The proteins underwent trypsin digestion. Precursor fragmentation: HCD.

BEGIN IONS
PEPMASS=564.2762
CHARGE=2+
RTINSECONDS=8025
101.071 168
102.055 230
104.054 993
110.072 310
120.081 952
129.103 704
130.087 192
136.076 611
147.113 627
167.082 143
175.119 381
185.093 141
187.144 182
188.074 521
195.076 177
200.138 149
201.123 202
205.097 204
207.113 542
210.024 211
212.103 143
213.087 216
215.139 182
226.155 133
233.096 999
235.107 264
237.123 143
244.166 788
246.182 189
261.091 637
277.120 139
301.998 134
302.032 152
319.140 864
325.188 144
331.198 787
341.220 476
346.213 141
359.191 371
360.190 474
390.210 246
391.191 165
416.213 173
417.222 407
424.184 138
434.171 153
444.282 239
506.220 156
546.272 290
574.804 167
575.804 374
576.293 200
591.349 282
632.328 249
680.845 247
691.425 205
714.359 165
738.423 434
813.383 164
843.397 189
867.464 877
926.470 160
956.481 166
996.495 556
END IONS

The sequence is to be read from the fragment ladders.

The precursor, m/z 564.2762 with charge state 2+, has neutral mass 1126.538 Da.

y series, C-terminal end first, starting from the mass of water plus a proton (19.018):
y1 147.113: +128.095 = K
y2 244.166: +97.053 = P
y3 331.198: +87.032 = S
y4 444.282: +113.084 = L/I
y5 591.349: +147.067 = F
y6 738.423: +147.074 = F
y7 867.464: +129.041 = E
y8 996.495: +129.031 = E
MH+ - last y ion: 131.05 = M

Answer: the peptide is MEEFFISPK, with calculated mass 1126.537 Da. Note that the steps do not separate L from I.

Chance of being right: 99%
Fragment annotation: 147.113 y1+; 244.166 y2+; 331.198 y3+; 444.282 y4+; 591.349 y5+; 738.423 y6+; 867.464 y7+; 996.495 y8+; 261.091 b2+; 129.103 y1-H2O+; 130.087 y1-NH3+; 226.155 y2-H2O+; 233.096 a2+; 424.184 int(EFF); 102.055 Imm-E; 104.054 Imm-M; 120.081 Imm-F